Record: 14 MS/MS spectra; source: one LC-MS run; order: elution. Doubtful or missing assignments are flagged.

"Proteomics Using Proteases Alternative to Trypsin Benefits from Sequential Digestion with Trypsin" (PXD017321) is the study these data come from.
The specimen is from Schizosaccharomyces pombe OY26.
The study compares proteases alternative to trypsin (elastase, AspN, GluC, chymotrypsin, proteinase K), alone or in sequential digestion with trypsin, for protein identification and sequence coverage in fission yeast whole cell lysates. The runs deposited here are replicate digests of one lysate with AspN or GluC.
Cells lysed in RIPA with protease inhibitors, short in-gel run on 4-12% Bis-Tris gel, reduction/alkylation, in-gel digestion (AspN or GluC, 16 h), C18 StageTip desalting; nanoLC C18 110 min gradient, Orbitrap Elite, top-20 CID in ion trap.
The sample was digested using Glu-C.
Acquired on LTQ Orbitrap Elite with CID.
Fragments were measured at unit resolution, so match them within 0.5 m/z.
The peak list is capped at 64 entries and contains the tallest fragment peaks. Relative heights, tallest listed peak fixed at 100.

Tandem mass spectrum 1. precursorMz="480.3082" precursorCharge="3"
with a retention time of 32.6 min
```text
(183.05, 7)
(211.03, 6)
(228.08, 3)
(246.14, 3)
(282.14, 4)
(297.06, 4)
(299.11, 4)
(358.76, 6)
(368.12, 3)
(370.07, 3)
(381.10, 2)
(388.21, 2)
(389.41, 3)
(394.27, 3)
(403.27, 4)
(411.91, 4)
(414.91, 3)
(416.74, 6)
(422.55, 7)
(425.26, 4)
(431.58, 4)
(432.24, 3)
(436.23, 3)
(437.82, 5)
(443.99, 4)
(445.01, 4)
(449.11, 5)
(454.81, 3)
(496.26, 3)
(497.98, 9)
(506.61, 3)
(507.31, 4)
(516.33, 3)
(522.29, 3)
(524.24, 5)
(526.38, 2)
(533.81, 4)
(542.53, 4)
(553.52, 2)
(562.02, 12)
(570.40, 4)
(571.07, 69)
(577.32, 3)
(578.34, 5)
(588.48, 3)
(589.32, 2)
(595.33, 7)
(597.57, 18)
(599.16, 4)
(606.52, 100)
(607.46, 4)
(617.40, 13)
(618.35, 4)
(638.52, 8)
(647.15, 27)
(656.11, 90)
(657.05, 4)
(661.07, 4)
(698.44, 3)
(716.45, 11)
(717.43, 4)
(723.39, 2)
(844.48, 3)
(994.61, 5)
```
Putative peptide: KVAPGAAKVTKAAVK (99%)
PTMs: none | Mass error: -0.3 ppm | Peptide ends: one end was not made by the enzyme | Order not shown by the fragments: G5-A6, V14-K15
Assignments:
y2: 246.14
y4: 388.21
y5: 516.33
y6: 617.40
y7: 716.45
y7^2: 358.76
y8: 844.48
y11^2: 522.29
y12^2: 571.07
y13^2: 606.52
y14^2: 656.11
b6: 524.24
b7: 595.33
b8: 723.39
b12^2 or y12-H2O^2: 562.02
b13^2 or y13-H2O^2: 597.57
b14^2 or y14-H2O^2: 647.15
y6 iso1: 618.35
y7 iso1: 717.43

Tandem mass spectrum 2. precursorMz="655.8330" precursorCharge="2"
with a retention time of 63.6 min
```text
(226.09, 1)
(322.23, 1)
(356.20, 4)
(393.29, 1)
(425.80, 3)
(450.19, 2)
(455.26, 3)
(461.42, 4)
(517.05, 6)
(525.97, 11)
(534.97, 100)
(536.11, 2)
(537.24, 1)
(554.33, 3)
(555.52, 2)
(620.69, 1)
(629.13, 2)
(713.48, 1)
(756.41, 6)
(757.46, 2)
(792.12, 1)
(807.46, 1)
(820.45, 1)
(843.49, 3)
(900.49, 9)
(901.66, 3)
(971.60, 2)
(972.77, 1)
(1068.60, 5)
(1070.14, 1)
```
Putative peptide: ELPAGSTTVVHAE (99%)
PTMs: none | Mass error: +0.0 ppm | Species: Schizosaccharomyces pombe | Peptide ends: one end was not made by the enzyme | Order not shown by the fragments: E1-L2, H11-E13
Assignments:
y3: 356.20
y4: 455.26
y5: 554.33
y7: 756.41
y8: 843.49
y9: 900.49
y10: 971.60
y11: 1068.60
y11^2: 534.97
b8: 757.46
y11-H2O^2: 525.97
b3-H2O: 322.23
b4-H2O: 393.29
y5 iso1: 555.52
y9 iso1: 901.66
y10 iso1: 972.77

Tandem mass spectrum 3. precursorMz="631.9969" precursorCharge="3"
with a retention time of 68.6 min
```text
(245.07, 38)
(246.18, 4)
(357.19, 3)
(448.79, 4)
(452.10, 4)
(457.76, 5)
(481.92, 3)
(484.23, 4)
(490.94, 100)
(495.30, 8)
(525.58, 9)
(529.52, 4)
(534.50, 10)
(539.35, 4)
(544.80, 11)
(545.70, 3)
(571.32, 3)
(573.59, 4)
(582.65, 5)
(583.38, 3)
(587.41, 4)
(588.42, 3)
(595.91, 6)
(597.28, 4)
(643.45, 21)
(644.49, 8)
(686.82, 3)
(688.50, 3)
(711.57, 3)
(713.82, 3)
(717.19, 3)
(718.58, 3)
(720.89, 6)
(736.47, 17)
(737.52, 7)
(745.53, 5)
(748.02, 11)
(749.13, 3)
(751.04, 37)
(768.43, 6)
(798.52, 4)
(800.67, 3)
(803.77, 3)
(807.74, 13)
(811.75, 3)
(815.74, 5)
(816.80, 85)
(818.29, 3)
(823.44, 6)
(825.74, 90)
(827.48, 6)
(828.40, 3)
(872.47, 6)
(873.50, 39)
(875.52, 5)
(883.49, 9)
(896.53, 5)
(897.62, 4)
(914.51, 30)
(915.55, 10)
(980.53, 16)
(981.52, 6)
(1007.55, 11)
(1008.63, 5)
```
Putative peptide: C[Carbamidomethyl]QKLLPSSPN[Deamidated]GKQPLPE (98%)
PTMs: carbamidomethylation on C1 and deamidation on N10 | Mass error: +1.2 ppm | Species: Schizosaccharomyces pombe | Order not shown by the fragments: C1-L5, P6-S7, G11-K12, Q13-L15, P16-E17
Assignments:
y2: 245.07
y5: 583.38
y7: 768.43
y8: 883.49
y9: 980.53
y9^2: 490.94
y10^2: 534.50
b5: 643.45
b7: 827.48
b8: 914.51
b8^2: 457.76
b15^2: 825.74
y10-H2O^2: 525.58
b8-H2O: 896.53
b5 iso1: 644.49
b7 iso1: 828.40
b8-H2O iso1: 897.62
b8 iso1: 915.55
y9 iso1: 981.52

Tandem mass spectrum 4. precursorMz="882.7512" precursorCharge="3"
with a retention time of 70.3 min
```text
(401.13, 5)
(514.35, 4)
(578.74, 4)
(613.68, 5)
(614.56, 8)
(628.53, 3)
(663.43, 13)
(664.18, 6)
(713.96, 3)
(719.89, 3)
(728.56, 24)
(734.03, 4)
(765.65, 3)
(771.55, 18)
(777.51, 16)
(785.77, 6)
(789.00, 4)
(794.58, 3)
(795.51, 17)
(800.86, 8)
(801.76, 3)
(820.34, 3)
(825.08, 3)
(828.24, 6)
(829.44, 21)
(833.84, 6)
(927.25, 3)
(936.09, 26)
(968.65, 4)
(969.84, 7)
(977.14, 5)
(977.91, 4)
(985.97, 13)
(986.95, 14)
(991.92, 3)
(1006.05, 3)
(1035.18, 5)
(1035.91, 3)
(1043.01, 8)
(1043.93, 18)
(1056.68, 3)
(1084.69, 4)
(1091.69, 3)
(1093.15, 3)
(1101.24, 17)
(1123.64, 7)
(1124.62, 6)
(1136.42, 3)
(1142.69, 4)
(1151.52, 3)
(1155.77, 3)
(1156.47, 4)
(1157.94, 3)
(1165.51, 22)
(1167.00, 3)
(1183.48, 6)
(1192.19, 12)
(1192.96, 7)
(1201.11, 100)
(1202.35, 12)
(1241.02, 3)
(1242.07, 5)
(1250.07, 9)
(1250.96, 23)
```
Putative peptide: PSTDLKKQADAAVESDVNTNN[Deamidated]EAVE (50%) or PSTDLKKQADAAVESDVNTN[Deamidated]NEAVE (15%) or PSTDLKKQ[Deamidated]ADAAVESDVNTNNEAVE (15%) or PSTDLKKQADAAVESDVN[Deamidated]TNNEAVE (10%) or anything else (10%)
Too few site-determining ions to place the modification firmly.
Species: Schizosaccharomyces pombe
Assignments, taking the likeliest candidate:
y7: 777.51
b5: 514.35
b9: 969.84
b10: 1084.69
b11: 1155.77
b13^2: 663.43
b15^2: 771.55
b19^2: 985.97
b22^2: 1165.51
b24^2: 1250.07

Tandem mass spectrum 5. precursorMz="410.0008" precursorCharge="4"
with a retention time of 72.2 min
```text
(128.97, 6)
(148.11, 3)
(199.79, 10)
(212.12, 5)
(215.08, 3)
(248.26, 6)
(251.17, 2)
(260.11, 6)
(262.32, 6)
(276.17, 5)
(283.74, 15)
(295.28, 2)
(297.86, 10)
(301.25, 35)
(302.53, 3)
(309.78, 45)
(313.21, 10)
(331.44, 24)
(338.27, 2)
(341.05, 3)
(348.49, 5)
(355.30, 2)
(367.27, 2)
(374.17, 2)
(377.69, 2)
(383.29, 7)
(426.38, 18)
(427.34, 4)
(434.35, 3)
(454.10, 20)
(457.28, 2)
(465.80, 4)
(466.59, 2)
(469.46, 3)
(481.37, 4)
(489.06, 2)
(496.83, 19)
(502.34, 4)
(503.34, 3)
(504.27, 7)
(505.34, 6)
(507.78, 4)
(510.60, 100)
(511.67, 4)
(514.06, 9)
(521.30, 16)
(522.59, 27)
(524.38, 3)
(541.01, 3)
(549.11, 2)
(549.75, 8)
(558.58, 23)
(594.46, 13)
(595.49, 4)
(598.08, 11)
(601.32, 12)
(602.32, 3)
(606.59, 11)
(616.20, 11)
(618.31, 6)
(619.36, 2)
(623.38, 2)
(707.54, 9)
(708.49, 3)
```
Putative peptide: AKLLPAIKAIPNMKE (99%)
PTMs: none | Mass error: -0.3 ppm | Species: Schizosaccharomyces pombe | Peptide ends: one end was not made by the enzyme | Order not shown by the fragments: A1-L3, P5-A6, K8-A9
Assignments:
y1: 148.11
y2: 276.17
y4: 521.30
y5: 618.31
y5^2: 309.78
y8^2: 465.80
y9^2: 522.59
y11^2: 606.59
b3: 313.21
b4: 426.38
b6: 594.46
b6^2: 297.86
b7: 707.54
b9^2: 454.10
b10^2: 510.60
b12^2: 616.20
y4-NH3: 504.27
y5-NH3: 601.32
b3-H2O: 295.28
b4 iso1: 427.34
b6 iso1: 595.49
y5-NH3 iso1: 602.32
y5 iso1: 619.36
b7 iso1: 708.49

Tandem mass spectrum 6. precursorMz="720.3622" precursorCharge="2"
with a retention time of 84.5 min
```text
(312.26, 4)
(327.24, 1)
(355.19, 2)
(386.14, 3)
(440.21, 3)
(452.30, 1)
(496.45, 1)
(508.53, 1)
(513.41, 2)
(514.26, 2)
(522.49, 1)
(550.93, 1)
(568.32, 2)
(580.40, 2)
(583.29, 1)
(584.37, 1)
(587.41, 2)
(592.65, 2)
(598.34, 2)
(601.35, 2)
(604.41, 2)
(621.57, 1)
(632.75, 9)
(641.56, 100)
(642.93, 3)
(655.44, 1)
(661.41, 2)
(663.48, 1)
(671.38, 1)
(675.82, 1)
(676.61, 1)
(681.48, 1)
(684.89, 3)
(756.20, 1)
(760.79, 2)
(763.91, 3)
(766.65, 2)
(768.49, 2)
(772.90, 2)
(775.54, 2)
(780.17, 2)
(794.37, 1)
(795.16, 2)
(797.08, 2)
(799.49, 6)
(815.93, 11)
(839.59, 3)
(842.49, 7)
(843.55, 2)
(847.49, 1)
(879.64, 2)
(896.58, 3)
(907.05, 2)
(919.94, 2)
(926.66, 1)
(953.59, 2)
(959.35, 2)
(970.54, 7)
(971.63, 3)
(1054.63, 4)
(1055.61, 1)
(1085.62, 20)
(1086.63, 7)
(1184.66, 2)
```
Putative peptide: ASPVN[Deamidated]QKLSQFGY (90%) or ASPVNQ[Deamidated]KLSQFGY (10%)
Too few site-determining ions to place the modification firmly.
PTMs: deamidation on N5 | Mass error: +0.4 ppm | Species: Schizosaccharomyces pombe | Order not shown by the fragments: P3-V4, K7-L8, S9-Q10, F11-Y13
Assignments, taking the likeliest candidate:
y3: 386.14
y5: 601.35
y7: 842.49
y8: 970.54
y9: 1085.62
y11^2: 641.56
y12^2: 684.89
b4: 355.19
b8: 839.59
b10: 1054.63
y8-NH3: 953.59
y11-H2O^2 or y11-NH3^2: 632.75
y7 iso1: 843.55
y8 iso1: 971.63
b10 iso1: 1055.61
y9 iso1: 1086.63

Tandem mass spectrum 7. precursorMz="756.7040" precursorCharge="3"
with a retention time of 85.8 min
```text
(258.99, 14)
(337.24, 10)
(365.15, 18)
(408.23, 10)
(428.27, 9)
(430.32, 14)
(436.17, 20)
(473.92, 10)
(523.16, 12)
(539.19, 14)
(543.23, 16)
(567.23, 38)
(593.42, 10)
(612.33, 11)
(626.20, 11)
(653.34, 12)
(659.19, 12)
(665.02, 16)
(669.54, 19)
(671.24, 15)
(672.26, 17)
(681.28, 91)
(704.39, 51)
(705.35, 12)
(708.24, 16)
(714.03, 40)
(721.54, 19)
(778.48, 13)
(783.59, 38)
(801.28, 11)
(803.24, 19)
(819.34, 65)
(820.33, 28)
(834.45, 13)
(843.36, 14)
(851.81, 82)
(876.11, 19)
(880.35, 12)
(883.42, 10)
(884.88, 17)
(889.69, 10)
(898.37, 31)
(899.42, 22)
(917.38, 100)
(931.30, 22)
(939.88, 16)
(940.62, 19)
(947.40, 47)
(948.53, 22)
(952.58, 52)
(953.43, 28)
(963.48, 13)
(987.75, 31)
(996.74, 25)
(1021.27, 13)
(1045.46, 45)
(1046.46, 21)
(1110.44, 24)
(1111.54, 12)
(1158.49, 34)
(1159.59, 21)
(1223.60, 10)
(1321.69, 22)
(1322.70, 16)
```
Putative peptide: AGVHAMPSFFLYKN[Deamidated]GEKIEE (95%)
PTMs: deamidation on N14 | Mass error: -1.4 ppm | Species: Schizosaccharomyces pombe | Order not shown by the fragments: A1-G2, P7-F9, G15-E16
Assignments:
y6: 704.39
y7: 819.34
y8: 947.40
y9: 1110.44
y10: 1223.60
y10^2: 612.33
y14^2: 851.81
y15^2: 917.38
y16^2: 952.58
y17^2: 1021.27
y17^3: 681.28
y18^3: 714.03
b4: 365.15
b5: 436.17
b6: 567.23
b9: 898.37
b10: 1045.46
b10^2: 523.16
b11: 1158.49
b12: 1321.69
b16^2: 876.11
b17^2: 939.88
b18^2: 996.74
y7-H2O: 801.28
b9-H2O: 880.35
a5: 408.23
a6: 539.19
y6 iso1: 705.35
y7 iso1: 820.33
b9 iso1: 899.42
y8 iso1: 948.53
b10 iso1: 1046.46
y9 iso1: 1111.54
b11 iso1: 1159.59
b12 iso1: 1322.70

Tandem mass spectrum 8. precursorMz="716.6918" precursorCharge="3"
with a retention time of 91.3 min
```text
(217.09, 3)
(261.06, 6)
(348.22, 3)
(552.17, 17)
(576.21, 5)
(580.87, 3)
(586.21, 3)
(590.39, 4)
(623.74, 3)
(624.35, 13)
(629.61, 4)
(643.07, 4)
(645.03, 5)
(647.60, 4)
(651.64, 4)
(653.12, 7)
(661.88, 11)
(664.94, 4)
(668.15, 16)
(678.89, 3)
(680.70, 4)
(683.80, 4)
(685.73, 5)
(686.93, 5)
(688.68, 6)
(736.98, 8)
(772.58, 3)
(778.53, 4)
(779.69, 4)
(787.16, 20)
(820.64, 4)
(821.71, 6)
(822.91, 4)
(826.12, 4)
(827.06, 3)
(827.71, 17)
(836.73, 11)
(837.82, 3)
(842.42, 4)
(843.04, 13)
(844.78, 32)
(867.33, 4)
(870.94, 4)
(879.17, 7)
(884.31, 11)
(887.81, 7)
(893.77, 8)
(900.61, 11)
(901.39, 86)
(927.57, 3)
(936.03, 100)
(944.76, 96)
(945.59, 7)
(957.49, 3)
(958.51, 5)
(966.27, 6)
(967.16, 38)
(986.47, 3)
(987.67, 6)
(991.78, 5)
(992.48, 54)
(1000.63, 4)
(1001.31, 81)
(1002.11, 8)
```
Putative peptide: SEPLAAHGYIYRDVDLSLE (90%)
PTMs: none | Mass error: +0.0 ppm | Species: Schizosaccharomyces pombe | Peptide ends: one end was not made by the enzyme | Order not shown by the fragments: S1-E2, P3-A5, A6-V14
Assignments:
y2: 261.06
y3: 348.22
y5: 576.21
y14^2: 826.12
b2: 217.09
b14^2: 787.16
b15^2: 844.78
b16^2: 901.39
b17^2: 944.76
b18^2: 1001.31
b18^3: 668.15
b18-H2O^3: 661.88
b18-H2O^2 or b18-NH3^2: 992.48

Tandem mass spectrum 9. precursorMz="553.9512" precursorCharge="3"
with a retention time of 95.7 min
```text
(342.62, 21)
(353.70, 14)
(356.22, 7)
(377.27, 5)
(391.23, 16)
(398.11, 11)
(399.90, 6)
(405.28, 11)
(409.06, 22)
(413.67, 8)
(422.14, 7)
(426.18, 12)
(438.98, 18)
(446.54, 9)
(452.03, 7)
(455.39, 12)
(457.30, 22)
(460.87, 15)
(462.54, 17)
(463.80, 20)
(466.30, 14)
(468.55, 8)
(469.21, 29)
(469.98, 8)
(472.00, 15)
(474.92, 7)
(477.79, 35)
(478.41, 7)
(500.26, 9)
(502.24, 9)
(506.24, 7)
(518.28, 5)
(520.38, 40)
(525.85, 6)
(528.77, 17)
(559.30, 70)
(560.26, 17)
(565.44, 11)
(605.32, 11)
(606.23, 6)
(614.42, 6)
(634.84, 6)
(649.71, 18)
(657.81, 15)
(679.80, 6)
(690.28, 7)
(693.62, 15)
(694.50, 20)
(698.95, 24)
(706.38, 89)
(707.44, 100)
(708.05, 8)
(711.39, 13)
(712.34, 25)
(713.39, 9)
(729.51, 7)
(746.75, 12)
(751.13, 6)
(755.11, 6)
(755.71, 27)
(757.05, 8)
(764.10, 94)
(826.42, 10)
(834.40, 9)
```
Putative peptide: FRNFFNQFGRVLD (99%)
PTMs: none | Mass error: +0.0 ppm | Species: Schizosaccharomyces pombe | Peptide ends: one end was not made by the enzyme | Order not shown by the fragments: R2-F4
Assignments:
y4: 502.24
y5: 559.30
y6: 706.38
y6^2: 353.70
y7: 834.40
y8^2: 474.92
y12^2: 757.05
b4: 565.44
b5: 712.34
b6: 826.42
b6^2: 413.67
b7^2: 477.79
b10^2: 657.81
b11^2: 707.44
b12^2: 764.10
y5 iso1: 560.26
b5 iso1: 713.39

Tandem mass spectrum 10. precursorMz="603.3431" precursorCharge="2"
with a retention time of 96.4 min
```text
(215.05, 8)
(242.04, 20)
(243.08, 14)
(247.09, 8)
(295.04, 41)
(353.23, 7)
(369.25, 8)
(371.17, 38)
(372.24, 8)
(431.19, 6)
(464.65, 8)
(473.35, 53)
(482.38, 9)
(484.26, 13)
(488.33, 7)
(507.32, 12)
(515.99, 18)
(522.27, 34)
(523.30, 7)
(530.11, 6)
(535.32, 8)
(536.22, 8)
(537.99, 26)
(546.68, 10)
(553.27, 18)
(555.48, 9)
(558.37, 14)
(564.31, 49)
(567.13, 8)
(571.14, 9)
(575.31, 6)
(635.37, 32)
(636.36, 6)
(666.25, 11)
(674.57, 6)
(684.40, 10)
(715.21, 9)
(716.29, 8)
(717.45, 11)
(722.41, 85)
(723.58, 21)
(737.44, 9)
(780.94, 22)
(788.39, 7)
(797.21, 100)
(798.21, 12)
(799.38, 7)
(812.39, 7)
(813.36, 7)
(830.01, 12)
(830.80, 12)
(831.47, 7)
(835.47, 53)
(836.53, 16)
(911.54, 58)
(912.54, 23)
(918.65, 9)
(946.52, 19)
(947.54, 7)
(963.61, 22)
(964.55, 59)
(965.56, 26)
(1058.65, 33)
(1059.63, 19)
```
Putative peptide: IQQ[Deamidated]LSLKVFE (50%) or IQ[Deamidated]QLSLKVFE (45%)
Too few site-determining ions to place the modification firmly.
Species: Schizosaccharomyces pombe
Assignments, taking the likeliest candidate:
y2: 295.04
y4: 522.27
y5: 635.37
y6: 722.41
y7: 835.47
y8: 964.55
b2: 242.04
b3: 371.17
b4: 484.26
b6: 684.40
b7: 812.39
b8: 911.54
b9: 1058.65
y8-H2O: 946.52
b3-H2O: 353.23
b5-H2O: 553.27
b3 iso1: 372.24
y4 iso1: 523.30
y5 iso1: 636.36
y6 iso1: 723.58
y7 iso1: 836.53
b8 iso1: 912.54
y8 iso1: 965.56
b9 iso1: 1059.63

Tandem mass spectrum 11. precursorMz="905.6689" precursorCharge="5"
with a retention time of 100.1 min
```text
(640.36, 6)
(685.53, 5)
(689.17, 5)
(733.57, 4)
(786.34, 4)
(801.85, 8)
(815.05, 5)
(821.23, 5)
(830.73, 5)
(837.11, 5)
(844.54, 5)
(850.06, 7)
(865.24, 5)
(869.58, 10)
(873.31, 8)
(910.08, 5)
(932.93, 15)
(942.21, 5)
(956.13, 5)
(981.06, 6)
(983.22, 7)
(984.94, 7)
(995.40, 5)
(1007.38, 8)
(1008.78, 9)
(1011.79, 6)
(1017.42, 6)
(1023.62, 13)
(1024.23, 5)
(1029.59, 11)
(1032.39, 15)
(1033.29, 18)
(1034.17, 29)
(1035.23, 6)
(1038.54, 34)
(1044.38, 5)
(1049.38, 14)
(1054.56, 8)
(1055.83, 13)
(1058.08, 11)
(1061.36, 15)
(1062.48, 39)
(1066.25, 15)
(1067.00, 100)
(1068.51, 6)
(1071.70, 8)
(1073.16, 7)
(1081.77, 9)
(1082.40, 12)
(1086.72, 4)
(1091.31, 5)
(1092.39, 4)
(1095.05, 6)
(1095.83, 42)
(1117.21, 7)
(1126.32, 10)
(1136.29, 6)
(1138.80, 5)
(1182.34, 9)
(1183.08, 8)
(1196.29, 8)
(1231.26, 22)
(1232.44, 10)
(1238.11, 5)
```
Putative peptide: ELVC[Carbamidomethyl]SKYDVEIM[Oxidation]RGKAN[Deamidated]LEVRPSSINKGGIVKQILSSYPE (30%) or ELVC[Carbamidomethyl]SKYDVEIM[Oxidation]RGKANLEVRPSSIN[Deamidated]KGGIVKQILSSYPE (10%) or ELVC[Carbamidomethyl]SKYDVEIM[Oxidation]RGKANLEVRPSSINKGGIVKQILSSYPE via the M+1 peak (10%) or anything else (50%)
Either deamidation, or the instrument picked a heavier isotope.
Assignments, taking the likeliest candidate:
b8: 995.40
b18^2: 1062.48

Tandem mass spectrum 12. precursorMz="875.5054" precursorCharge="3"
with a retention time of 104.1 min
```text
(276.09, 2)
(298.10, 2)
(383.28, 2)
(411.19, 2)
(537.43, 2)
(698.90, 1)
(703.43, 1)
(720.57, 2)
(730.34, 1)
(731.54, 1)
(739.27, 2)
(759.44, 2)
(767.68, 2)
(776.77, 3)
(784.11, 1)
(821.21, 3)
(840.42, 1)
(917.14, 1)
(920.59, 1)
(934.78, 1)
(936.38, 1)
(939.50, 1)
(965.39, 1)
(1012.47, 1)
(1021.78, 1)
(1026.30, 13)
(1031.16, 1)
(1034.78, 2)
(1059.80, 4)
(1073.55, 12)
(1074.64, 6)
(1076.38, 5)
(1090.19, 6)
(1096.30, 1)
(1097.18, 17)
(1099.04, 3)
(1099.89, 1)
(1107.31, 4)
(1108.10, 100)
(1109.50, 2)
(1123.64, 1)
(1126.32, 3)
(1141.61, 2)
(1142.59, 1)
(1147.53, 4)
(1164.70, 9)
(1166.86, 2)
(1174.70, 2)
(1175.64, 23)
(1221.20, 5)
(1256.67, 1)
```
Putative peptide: IAIIPGGGLGAKTLSTTPFVQQVVKE (90%)
PTMs: none | Mass error: -0.2 ppm | Species: Schizosaccharomyces pombe | Peptide ends: one end was not made by the enzyme | Order not shown by the fragments: I1-I3, P5-T17, P18-Q22, K25-E26
Assignments:
y9: 1073.55
y22^2: 1108.10
b3: 298.10
b4: 411.19
b22^2: 1076.38
b24^2: 1175.64
y9 iso1: 1074.64

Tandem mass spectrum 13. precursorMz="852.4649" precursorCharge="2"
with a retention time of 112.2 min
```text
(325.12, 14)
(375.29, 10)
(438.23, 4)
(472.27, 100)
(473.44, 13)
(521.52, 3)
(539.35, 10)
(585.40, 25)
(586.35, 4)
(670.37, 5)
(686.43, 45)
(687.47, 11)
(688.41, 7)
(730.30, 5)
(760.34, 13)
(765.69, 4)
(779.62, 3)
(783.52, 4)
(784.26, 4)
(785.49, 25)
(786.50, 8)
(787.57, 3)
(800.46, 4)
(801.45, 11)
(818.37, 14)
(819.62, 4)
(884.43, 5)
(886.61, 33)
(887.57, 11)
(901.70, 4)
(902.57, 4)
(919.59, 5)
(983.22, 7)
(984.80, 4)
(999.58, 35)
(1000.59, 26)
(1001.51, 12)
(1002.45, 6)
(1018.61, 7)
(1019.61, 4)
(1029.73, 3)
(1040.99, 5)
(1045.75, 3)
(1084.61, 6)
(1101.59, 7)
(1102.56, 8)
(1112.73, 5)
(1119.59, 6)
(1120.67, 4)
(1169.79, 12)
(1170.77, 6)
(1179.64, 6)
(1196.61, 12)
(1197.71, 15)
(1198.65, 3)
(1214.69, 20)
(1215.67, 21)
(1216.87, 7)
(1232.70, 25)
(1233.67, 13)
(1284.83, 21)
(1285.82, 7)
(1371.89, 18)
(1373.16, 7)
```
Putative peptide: ANFSN[Deamidated]GLLTVTLPKVE (98%)
PTMs: deamidation on N5 | Mass error: +0.6 ppm | Species: Schizosaccharomyces pombe | Order not shown by the fragments: A1-F3, K14-E16
Assignments:
y3: 375.29
y4: 472.27
y5: 585.40
y6: 686.43
y7: 785.49
y8: 886.61
y9: 999.58
y10: 1112.73
y11: 1169.79
y12: 1284.83
y13: 1371.89
b8: 818.37
b9: 919.59
b10: 1018.61
b11: 1119.59
b12: 1232.70
b8-H2O: 800.46
b8-NH3: 801.45
b9-NH3: 902.57
b11-H2O: 1101.59
b11-NH3: 1102.56
b12-H2O: 1214.69
b12-NH3: 1215.67
y4 iso1: 473.44
y5 iso1: 586.35
y6 iso1: 687.47
y7 iso1: 786.50
y8 iso1: 887.57
b10 iso1: 1019.61
b11 iso1: 1120.67
y11 iso1: 1170.77
b12-NH3 iso1: 1216.87
b12 iso1: 1233.67
y12 iso1: 1285.82

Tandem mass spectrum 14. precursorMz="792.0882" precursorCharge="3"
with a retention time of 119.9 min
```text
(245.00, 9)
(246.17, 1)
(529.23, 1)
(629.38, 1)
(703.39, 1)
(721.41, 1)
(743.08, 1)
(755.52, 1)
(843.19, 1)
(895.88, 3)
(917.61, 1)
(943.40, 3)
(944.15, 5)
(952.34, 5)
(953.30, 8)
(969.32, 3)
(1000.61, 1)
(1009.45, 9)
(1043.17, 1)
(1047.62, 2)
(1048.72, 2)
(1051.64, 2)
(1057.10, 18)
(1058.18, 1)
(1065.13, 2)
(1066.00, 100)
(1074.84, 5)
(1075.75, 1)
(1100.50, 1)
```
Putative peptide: LIPSN[Deamidated]SNKGTALQYITSNILPE (20%) or LIPSNSN[Deamidated]KGTALQYITSNILPE (20%) or LIPSNSNKGTALQYITSN[Deamidated]ILPE (10%) or LIPSNSNKGTALQ[Deamidated]YITSNILPE (5%) or anything else (45%)
Too few site-determining ions to place the modification firmly.
Assignments, taking the likeliest candidate:
y2: 245.00
y20^2: 1074.84
b17^2: 895.88
b18^2: 952.34
b19^2: 1009.45
b20^2: 1066.00
b18-H2O^2: 943.40